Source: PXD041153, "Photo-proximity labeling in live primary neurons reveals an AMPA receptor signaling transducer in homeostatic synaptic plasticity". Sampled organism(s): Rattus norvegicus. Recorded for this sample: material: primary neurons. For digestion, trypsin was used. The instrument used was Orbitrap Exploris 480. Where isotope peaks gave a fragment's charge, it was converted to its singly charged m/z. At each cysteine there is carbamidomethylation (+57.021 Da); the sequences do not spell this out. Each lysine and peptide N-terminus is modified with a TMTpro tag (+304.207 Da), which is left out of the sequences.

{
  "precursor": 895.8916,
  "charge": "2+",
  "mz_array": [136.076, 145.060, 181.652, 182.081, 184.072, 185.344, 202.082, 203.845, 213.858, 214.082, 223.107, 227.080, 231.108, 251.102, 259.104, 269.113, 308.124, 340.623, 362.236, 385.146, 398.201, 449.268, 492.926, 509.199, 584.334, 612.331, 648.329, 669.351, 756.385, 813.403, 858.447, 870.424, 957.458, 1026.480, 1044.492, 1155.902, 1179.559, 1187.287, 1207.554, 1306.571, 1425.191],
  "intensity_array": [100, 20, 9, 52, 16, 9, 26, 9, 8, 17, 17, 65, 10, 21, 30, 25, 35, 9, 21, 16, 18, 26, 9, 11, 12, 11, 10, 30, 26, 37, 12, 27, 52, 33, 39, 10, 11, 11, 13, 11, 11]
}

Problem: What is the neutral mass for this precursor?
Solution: 1789.769 Da, i.e. (m/z − 1.00728) × 2.

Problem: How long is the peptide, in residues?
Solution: Its length is 17 residues.

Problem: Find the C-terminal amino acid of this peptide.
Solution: Tyrosine, i.e. Y.

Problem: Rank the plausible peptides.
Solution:
1. GSYGSGGSSYGSGGGSY, confident

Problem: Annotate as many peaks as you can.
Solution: 136.076 Y immonium, 145.060 internal GS, 182.081 y1, 184.072 internal GSG-H2O, 202.082 internal GSG, 251.102 y2-H2O, 259.104 internal GSGG, 269.113 y2, 308.124 y3-H2O, 362.236 b1, 449.268 b2, 509.199 y6-H2O, 584.334 a3, 612.331 b3, 669.351 b4, 756.385 b5, 813.403 b6, 870.424 b7, 957.458 b8, 1026.480 b9-H2O, 1044.492 b9, 1179.559 a10, 1207.554 b10

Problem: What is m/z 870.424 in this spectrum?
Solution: The ion at m/z 870.424 is b7, corresponding to the first 7 residues (GSYGSGG), charge 1+.

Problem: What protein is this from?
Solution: Keratin, type II cytoskeletal 1 (KRT1, P04264, Homo sapiens), residues 550 to 566.

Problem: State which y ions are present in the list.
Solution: y1 and y2.